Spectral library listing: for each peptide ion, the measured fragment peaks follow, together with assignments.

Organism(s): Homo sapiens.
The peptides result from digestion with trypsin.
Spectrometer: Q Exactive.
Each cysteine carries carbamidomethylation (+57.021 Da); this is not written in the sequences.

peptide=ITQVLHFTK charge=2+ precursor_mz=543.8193
(100.113,23),
(101.071,32) Q immonium,
(110.072,57) H immonium,
(115.022,43),
(117.017,14),
(119.081,13),
(126.079,42),
(129.102,49) y(1)-H2O,
(130.086,26) y(1)-NH3,
(142.123,28),
(143.016,14),
(147.113,51) y(1),
(154.073,22),
(160.043,99),
(160.079,20),
(162.038,33),
(175.119,16),
(183.149,25),
(187.144,74) a(2),
(197.128,16) b(2)-H2O,
(200.140,12),
(209.104,26),
(215.139,40) b(2),
(217.754,28),
(218.150,28),
(228.105,47),
(230.113,28),
(248.162,15) y(2),
(252.036,14),
(254.032,12),
(285.136,12),
(301.130,15),
(320.094,15),
(321.105,25),
(322.093,26),
(325.187,23) b(3)-H2O,
(343.196,13) b(3),
(355.208,38),
(365.118,13),
(367.117,24),
(395.229,24) y(3),
(427.748,19) y(7)-H2O²⁺,
(428.243,24) y(7)-NH3²⁺,
(473.213,13),
(487.281,22) y(8)²⁺,
(496.228,18),
(501.208,22),
(502.216,23),
(511.231,15),
(518.272,30),
(532.289,38) y(4),
(572.243,20),
(573.249,24),
(645.371,39) y(5),
(647.312,18),
(648.318,19),
(718.352,72),
(719.355,100),
(744.441,47) y(6),
(854.490,14) y(7)-H2O,
(855.475,27) y(7)-NH3,
(872.500,34) y(7),
(961.434,12),
(973.548,34) y(8)
Reliability: very strong

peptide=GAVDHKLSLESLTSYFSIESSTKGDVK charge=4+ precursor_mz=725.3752
(101.071,18) a(2),
(102.055,14) E immonium,
(120.081,50) F immonium,
(129.066,15) b(2),
(129.102,50) y(1)-H2O,
(130.086,20) y(1)-NH3,
(136.076,42) Y immonium,
(147.113,45) y(1),
(173.129,43) LS-CO internal,
(175.120,8),
(183.113,10) LS-H2O internal,
(201.123,30) LS internal,
(215.140,8) LT internal,
(217.888,25),
(223.107,9) SY-CO internal,
(243.134,5) LE internal,
(246.181,100) y(2),
(251.103,10) SY internal,
(284.161,9),
(305.791,6),
(330.168,9) SLE internal,
(334.141,12) TSY-H2O internal,
(352.152,8) TSY internal,
(418.230,16) y(4),
(480.221,8) b(5),
(525.784,9) b(10)²⁺,
(532.291,5) y(10)²⁺,
(546.324,8) y(5),
(560.293,11) b(11)-H2O²⁺,
(569.299,10) b(11)²⁺,
(575.799,7) y(11)²⁺,
(576.268,9),
(611.839,11),
(626.344,5),
(647.365,12) y(6),
(649.337,14) y(12)²⁺,
(697.398,9),
(702.366,5),
(710.875,13) b(14)-H2O²⁺,
(719.875,8) b(14)²⁺,
(721.390,12) b(7),
(730.871,14) y(13)²⁺,
(734.401,11) y(7),
(774.387,17) y(14)²⁺,
(774.885,19) y(14)²⁺ iso1,
(808.422,13) b(8),
(821.436,37) y(8),
(824.907,27) y(15)²⁺,
(905.421,12),
(909.451,10) b(17)-H2O²⁺,
(918.457,8) b(17)²⁺,
(921.517,7) b(9),
(924.959,9) y(17)²⁺,
(932.474,9) y(9)-H2O,
(950.475,43) y(9),
(1050.556,10) b(10),
(1052.490,11),
(1063.564,17) y(10),
(1064.552,8),
(1137.572,8) b(11),
(1150.599,29) y(11),
(1297.646,8) y(12),
(1298.666,8),
(1302.597,8)
Reliability: very strong

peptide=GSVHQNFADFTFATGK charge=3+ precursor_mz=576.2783
(101.072,11) Q immonium,
(102.055,5),
(110.072,14) H immonium,
(120.081,100) F immonium,
(129.066,8),
(129.102,30) y(1)-H2O,
(130.086,9) y(1)-NH3,
(136.076,8),
(147.113,15) y(1),
(157.134,9),
(173.128,12),
(175.119,7),
(185.128,7),
(185.165,6),
(201.123,7),
(204.134,11) y(2),
(217.081,7),
(218.297,11),
(221.128,7) FT-CO internal,
(235.108,9),
(240.134,6),
(249.123,5) FT internal,
(258.144,6),
(272.069,6),
(272.160,3),
(290.080,3),
(305.182,21) y(3),
(305.767,5),
(309.120,5),
(320.160,3) TFA internal,
(355.071,6),
(363.169,9),
(371.684,14),
(376.220,16) y(4),
(381.188,5) b(4),
(385.684,2) b(7)²⁺,
(417.188,5),
(418.193,6),
(509.245,6) b(5),
(523.290,20) y(5),
(569.981,5),
(605.286,11) b(6)-H2O,
(606.255,3) b(6)-NH3,
(620.330,3),
(620.843,7),
(623.292,12) b(6),
(624.339,19) y(6),
(625.334,6),
(637.344,3),
(712.309,5),
(734.399,19),
(769.331,16),
(770.352,10) b(7),
(771.394,11) y(7),
(801.404,16),
(862.456,2),
(882.411,5),
(886.428,16) y(8),
(938.457,2),
(939.435,4),
(956.413,8) b(9),
(957.443,7),
(958.462,4),
(969.443,11)
Reliability: very strong

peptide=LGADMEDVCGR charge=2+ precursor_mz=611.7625
(101.071,10) GA-CO internal,
(104.053,13) M immonium,
(112.087,10) R-NH3 immonium,
(115.087,6),
(129.066,6) GA internal,
(129.102,23),
(143.118,11) a(2),
(158.092,13) y(1)-NH3,
(171.113,100) b(2),
(173.128,15),
(175.119,41) y(1),
(181.133,29),
(182.081,10),
(183.149,29),
(197.128,10),
(201.123,10),
(209.129,6),
(211.144,12),
(219.080,10),
(232.139,17) y(2),
(237.123,29),
(239.095,16),
(240.134,15),
(242.150,25) b(3),
(244.093,22) GAD internal,
(265.118,22),
(299.062,16),
(299.136,6),
(303.176,22),
(305.777,21),
(350.218,11),
(355.069,28),
(356.070,34),
(357.068,14),
(357.176,32) b(4),
(375.140,9) y(3)-NH3,
(392.170,28) y(3),
(412.219,13),
(414.209,28),
(486.855,15),
(487.192,12),
(490.734,31),
(491.242,44) y(4),
(556.563,12),
(560.278,10),
(562.232,22),
(562.567,36),
(562.900,13),
(606.266,65) y(5),
(620.345,28),
(658.337,15),
(673.363,14),
(684.374,12),
(735.308,80) y(6),
(802.402,9),
(855.438,10),
(866.347,55) y(7),
(868.338,7),
(873.446,13),
(883.410,11),
(981.380,46) y(8),
(1012.513,12),
(1052.409,26) y(9),
(1109.430,59) y(10)
Reliability: very strong